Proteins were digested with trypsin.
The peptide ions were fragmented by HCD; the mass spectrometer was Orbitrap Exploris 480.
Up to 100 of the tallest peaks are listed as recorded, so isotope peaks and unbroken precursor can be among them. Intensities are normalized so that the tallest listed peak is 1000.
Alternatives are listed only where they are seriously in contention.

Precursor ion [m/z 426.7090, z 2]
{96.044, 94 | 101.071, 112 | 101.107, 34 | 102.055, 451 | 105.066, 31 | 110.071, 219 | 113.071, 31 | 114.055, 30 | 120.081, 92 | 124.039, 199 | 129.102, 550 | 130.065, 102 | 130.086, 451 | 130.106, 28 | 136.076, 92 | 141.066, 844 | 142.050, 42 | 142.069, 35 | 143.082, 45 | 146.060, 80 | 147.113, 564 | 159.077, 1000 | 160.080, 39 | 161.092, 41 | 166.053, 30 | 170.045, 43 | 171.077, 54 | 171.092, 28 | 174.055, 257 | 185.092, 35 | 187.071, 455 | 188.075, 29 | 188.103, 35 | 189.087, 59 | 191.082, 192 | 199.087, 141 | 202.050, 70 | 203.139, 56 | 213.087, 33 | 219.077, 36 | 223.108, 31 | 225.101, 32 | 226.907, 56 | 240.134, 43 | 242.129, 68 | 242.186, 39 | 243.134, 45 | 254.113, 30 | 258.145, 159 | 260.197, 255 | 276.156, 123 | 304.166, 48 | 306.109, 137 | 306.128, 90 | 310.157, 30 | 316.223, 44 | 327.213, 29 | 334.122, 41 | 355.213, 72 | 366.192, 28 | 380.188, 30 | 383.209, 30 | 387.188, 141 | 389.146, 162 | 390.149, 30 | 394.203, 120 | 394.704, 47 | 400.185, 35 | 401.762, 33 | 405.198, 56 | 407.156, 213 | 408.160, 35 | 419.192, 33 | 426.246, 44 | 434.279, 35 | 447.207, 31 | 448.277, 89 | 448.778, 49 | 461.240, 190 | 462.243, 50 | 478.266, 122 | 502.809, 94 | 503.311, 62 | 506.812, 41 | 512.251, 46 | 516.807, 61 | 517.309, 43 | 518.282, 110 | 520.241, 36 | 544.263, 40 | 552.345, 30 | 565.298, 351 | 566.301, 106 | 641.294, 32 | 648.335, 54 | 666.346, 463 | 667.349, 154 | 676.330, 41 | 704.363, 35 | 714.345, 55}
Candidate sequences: {"GETSW(+31.99)LK": "probable"}
Mods: dioxidation on W5
Formula: C37H57N9O14
Calculated mass: 851.4025 Da
Matched intensity: 51%
Backbone bonds with an ion: 5 of 6
Observed mass: 851.403 Da
Annotated peaks: a2+ (159.077), y1+ (147.113), y1-H2O+ (129.102), y5+ (666.346), b2+ (187.071), immonium E (102.055), y1-NH3+ (130.086), y4+ (565.298), y2+ (260.197), TSW(+31.99) internal (407.156), y3-NH3+ (461.240), TSW(+31.99)-H2O internal (389.146), y5+ isotope (667.349), y3+ (478.266), y4+ isotope (566.301), y5-H2O+ (648.335), y3-NH3+ isotope (462.243), a2+ isotope (160.080), y2-H2O+ (242.186), TSW(+31.99)L internal (520.241), TSW(+31.99) internal isotope (408.160), immonium K (101.107), SW(+31.99)L internal (419.192), TSW(+31.99)-H2O internal isotope (390.149), b2+ isotope (188.075), y1-H2O+ isotope (130.106)